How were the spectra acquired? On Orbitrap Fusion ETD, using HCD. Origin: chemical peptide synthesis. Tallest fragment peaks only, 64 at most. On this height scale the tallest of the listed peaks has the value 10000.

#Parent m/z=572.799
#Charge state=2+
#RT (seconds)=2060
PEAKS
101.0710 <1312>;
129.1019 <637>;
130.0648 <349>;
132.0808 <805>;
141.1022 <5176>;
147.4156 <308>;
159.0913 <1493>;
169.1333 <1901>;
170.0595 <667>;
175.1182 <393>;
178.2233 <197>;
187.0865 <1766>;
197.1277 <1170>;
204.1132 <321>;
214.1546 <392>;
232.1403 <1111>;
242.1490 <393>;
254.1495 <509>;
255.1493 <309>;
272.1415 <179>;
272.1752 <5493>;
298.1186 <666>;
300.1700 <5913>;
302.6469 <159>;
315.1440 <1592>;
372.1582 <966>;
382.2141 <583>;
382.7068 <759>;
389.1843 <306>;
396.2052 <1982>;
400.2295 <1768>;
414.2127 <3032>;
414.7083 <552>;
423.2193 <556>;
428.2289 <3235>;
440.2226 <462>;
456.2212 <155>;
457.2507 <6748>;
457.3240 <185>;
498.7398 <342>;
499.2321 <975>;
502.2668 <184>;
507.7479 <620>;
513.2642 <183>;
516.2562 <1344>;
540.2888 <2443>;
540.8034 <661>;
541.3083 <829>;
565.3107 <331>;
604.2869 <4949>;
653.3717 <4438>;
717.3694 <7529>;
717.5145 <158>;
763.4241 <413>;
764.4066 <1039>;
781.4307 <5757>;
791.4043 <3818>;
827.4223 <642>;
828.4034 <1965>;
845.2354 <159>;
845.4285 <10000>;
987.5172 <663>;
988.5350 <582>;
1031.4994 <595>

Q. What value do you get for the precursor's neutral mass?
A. 1143.583 Da, the result of (m/z minus 1.00728) times 2.

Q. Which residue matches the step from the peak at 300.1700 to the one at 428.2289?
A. Spacing 128.0589 -> glutamine (Q), residue mass 128.0586.

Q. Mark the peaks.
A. 101.0710 imm. Q, 159.0913 imm. W, 175.1182 y1, 214.1546 internal-QL-CO, 232.1403 y2, 242.1490 internal-QL, 272.1752 a2, 300.1700 b2, 302.6469 y6²⁺, 315.1440 internal-WQ, 382.2141 y4-H2O, 389.1843 internal-QLM[+15.9949], 400.2295 y4, 414.7083 y8-NH3²⁺, 423.2193 y8²⁺, 428.2289 b3, 440.2226 y5-NH3, 457.2507 y5, 507.7479 y9-NH3²⁺, 516.2562 y9²⁺, 540.2888 y6-CH4SO, 540.8034 prec-CH4SO²⁺, 541.3083 b4, 604.2869 y6, 653.3717 y7-CH4SO, 717.3694 y7, 781.4307 y8-CH4SO, 828.4034 y8-NH3, 845.4285 y8, 1031.4994 y9

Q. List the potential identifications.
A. LWQLM[+15.9949]GPAGR, 0.99

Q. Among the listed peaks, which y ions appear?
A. y1, y2, y4, y5, y6, y7, y8 and y9.

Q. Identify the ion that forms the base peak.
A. The ion at m/z 845.4285 is y8, corresponding to the last 8 residues (QLMGPAGR), charge 1+.

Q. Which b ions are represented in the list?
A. b2, b3 and b4.

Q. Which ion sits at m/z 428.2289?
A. At m/z 428.2289: b3, corresponding to the first 3 residues (LWQ), charge 1+.